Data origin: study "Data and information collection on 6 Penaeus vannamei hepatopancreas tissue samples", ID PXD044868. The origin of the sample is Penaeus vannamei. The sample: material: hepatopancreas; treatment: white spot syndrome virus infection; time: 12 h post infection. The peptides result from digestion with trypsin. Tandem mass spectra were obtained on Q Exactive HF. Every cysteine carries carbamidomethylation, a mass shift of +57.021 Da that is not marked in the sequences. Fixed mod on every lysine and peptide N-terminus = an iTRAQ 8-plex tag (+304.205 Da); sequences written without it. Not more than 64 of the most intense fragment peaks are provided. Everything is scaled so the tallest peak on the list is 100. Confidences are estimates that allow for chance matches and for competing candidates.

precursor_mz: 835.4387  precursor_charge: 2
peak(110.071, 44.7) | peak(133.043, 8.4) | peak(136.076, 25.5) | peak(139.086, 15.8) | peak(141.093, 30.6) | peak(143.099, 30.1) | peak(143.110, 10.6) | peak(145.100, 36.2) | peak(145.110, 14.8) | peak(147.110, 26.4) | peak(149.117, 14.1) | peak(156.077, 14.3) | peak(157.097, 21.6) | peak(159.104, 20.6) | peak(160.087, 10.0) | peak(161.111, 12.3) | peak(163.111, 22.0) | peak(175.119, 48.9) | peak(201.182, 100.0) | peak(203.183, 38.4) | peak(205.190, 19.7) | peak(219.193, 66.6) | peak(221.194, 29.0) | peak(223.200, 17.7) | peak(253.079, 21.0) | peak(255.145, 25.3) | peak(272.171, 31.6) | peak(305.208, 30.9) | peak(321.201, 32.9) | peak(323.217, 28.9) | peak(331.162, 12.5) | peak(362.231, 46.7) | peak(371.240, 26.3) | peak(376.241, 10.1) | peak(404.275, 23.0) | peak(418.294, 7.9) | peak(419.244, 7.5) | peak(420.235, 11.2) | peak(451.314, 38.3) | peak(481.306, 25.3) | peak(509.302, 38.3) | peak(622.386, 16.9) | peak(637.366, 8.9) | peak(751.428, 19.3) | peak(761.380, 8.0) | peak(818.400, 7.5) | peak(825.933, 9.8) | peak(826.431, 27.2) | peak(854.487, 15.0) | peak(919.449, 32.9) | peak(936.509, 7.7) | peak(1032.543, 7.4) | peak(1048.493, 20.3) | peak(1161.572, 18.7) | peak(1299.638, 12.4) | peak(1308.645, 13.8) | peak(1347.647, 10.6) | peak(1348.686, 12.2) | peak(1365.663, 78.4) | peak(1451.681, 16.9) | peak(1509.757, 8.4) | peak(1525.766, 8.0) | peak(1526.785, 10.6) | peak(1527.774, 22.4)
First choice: GFLEGTSSSEVPR (very strong)
Modifications: only the fixed ones | Chemical formula: C65[13C]7H116N19[15N]O25 | Calculated mass: 1668.8626 Da | Mass error: +0.2 ppm | Intensity explained: 28% | Backbone bonds with an ion: 8 of 12 | Protein: Guanine nucleotide exchange factor VAV2 (C7M84_024699, A0A423U0B6) | Location: 755-767 | Taxon: Penaeus vannamei | Observed mass: 1668.863 Da | Residues the ladder does not order: G5-T6, S7-E10
Fragment matches:
peak(110.071, 44.7) "n/a" | peak(133.043, 8.4) "n/a" | peak(136.076, 25.5) "n/a" | peak(139.086, 15.8) "n/a" | peak(141.093, 30.6) "n/a" | peak(143.099, 30.1) "n/a" | peak(143.110, 10.6) "n/a" | peak(145.100, 36.2) "n/a" | peak(145.110, 14.8) "n/a" | peak(147.110, 26.4) "n/a" | peak(149.117, 14.1) "n/a" | peak(156.077, 14.3) "n/a" | peak(157.097, 21.6) "n/a" | peak(159.104, 20.6) "n/a" | peak(160.087, 10.0) "n/a" | peak(161.111, 12.3) "n/a" | peak(163.111, 22.0) "n/a" | peak(175.119, 48.9) "y1" | peak(201.182, 100.0) "n/a" | peak(203.183, 38.4) "n/a" | peak(205.190, 19.7) "n/a" | peak(219.193, 66.6) "n/a" | peak(221.194, 29.0) "n/a" | peak(223.200, 17.7) "n/a" | peak(253.079, 21.0) "n/a" | peak(255.145, 25.3) "y2-NH3" | peak(272.171, 31.6) "y2" | peak(305.208, 30.9) "n/a" | peak(321.201, 32.9) "n/a" | peak(323.217, 28.9) "n/a" | peak(331.162, 12.5) "n/a" | peak(362.231, 46.7) "b1" | peak(371.240, 26.3) "y3" | peak(376.241, 10.1) "n/a" | peak(404.275, 23.0) "n/a" | peak(418.294, 7.9) "n/a" | peak(419.244, 7.5) "n/a" | peak(420.235, 11.2) "n/a" | peak(451.314, 38.3) "n/a" | peak(481.306, 25.3) "a2" | peak(509.302, 38.3) "b2" | peak(622.386, 16.9) "b3" | peak(637.366, 8.9) "n/a" | peak(751.428, 19.3) "b4" | peak(761.380, 8.0) "y7" | peak(818.400, 7.5) "n/a" | peak(825.933, 9.8) "n/a" | peak(826.431, 27.2) "prec-H2O++" | peak(854.487, 15.0) "n/a" | peak(919.449, 32.9) "y9" | peak(936.509, 7.7) "n/a" | peak(1032.543, 7.4) "n/a" | peak(1048.493, 20.3) "y10" | peak(1161.572, 18.7) "y11" | peak(1299.638, 12.4) "b10" | peak(1308.645, 13.8) "y12" | peak(1347.647, 10.6) "n/a" | peak(1348.686, 12.2) "n/a" | peak(1365.663, 78.4) "n/a" | peak(1451.681, 16.9) "n/a" | peak(1509.757, 8.4) "n/a" | peak(1525.766, 8.0) "n/a" | peak(1526.785, 10.6) "n/a" | peak(1527.774, 22.4) "n/a"